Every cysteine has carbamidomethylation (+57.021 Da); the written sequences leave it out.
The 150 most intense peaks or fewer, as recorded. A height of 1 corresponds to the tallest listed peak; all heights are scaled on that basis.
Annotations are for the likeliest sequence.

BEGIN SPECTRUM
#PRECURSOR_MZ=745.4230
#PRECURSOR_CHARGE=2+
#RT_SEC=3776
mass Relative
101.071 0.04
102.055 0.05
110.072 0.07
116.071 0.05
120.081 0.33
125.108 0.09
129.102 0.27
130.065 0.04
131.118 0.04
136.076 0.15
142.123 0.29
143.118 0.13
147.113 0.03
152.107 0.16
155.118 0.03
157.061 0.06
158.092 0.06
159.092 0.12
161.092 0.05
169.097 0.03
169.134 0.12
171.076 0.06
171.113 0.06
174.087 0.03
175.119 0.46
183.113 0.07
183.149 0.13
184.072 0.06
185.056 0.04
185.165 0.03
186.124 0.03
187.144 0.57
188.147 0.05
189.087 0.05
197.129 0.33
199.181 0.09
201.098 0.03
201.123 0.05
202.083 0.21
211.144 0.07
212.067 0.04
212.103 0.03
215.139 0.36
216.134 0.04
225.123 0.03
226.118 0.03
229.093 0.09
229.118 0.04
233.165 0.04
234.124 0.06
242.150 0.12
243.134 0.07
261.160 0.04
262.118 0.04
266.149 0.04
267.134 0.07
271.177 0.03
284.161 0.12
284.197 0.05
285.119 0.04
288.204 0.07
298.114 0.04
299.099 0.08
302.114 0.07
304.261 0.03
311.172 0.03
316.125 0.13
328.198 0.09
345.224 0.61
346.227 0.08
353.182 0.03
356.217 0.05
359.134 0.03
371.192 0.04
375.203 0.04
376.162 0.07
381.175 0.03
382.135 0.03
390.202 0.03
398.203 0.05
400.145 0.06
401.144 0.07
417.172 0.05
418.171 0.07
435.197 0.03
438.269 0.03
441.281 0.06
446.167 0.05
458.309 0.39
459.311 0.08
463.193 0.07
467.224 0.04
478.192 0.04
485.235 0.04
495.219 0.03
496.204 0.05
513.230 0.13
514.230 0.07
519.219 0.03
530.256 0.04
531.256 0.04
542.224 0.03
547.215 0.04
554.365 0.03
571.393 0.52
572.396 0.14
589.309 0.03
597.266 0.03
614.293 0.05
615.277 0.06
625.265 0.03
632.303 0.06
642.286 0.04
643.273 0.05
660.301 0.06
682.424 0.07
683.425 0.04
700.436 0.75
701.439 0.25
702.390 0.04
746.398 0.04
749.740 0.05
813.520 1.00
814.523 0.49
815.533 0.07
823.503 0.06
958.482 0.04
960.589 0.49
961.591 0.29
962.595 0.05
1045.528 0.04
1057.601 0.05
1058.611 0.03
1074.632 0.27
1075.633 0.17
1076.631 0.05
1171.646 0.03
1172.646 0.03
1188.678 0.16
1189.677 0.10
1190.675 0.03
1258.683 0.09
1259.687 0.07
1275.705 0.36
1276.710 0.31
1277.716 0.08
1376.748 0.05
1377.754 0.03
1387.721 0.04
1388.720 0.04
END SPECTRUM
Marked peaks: {"102.055": "Imm-E", "120.081": "Imm-F", "143.118": "internal-LG-CO", "158.092": "y1-NH3", "161.092": "internal-TS-CO", "171.076": "internal-TS-H2O", "171.113": "internal-LG", "174.087": "internal-SN-CO", "175.119": "y1", "184.072": "internal-SN-H2O", "187.144": "a2", "188.147": "a2 M+1", "189.087": "internal-TS", "197.129": "b2-H2O", "201.098": "internal-NN-CO", "202.083": "internal-SN", "215.139": "b2", "225.123": "internal-LE-H2O", "229.093": "internal-NN", "233.165": "internal-FL-CO", "234.124": "internal-NF-CO", "243.134": "internal-LE", "261.160": "internal-FL", "262.118": "internal-NF", "271.177": "y2-NH3", "284.161": "b3-H2O", "284.197": "internal-LLG", "288.204": "y2", "298.114": "internal-SNN-H2O", "316.125": "internal-SNN", "328.198": "y3-NH3", "345.224": "y3", "346.227": "y3 M+1", "356.217": "internal-LEL", "375.203": "internal-NFL", "376.162": "internal-NNF", "390.202": "internal-FLE", "398.203": "b4-H2O", "417.172": "internal-TSNN", "441.281": "y4-NH3", "458.309": "y4", "459.311": "y4 M+1", "463.193": "internal-SNNF", "513.230": "b5-NH3", "514.230": "b5-NH3 M+1", "530.256": "b5", "554.365": "y5-NH3", "571.393": "y5", "572.396": "y5 M+1", "660.301": "b6-NH3", "682.424": "y6-H2O", "683.425": "y6-H2O M+1", "700.436": "y6", "701.439": "y6 M+1", "813.520": "y7", "814.523": "y7 M+1", "815.533": "y7 M+2", "960.589": "y8", "961.591": "y8 M+1", "962.595": "y8 M+2", "1057.601": "y9-NH3", "1058.611": "y9-NH3 M+1", "1074.632": "y9", "1075.633": "y9 M+1", "1076.631": "y9 M+2", "1171.646": "y10-NH3", "1172.646": "y10-NH3 M+1", "1188.678": "y10", "1189.677": "y10 M+1", "1190.675": "y10 M+2", "1258.683": "y11-NH3", "1259.687": "y11-NH3 M+1", "1275.705": "y11", "1276.710": "y11 M+1", "1277.716": "y11 M+2", "1376.748": "y12", "1377.754": "y12 M+1"}
Proposed peptide: LTSNNFLELLGLR
Confidence in the match: almost certain
Chemical formula: C67H112N18O20
Calculated monoisotopic mass: 1488.8300 Da
Precursor mass error: +1.0 ppm
Intensity explained: 74%
Cleavages seen: 12 of 12
Measured neutral mass: 1488.831 Da

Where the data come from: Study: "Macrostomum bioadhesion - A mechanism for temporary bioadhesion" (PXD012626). The origin of the sample is Macrostomum lignano. The study identifies the proteins behind temporary adhesion in the flatworm Macrostomum lignano. Adhesive footprints from intact and tail-amputated worms, deglycosylated tail tissue, and lectin PNA pull-downs with blocked-lectin controls were analysed by LC-MS/MS after digestion with different proteases. The sample: strain: DV1. enzyme=trypsin. The instrument was Q Exactive, and the fragmentation method was HCD.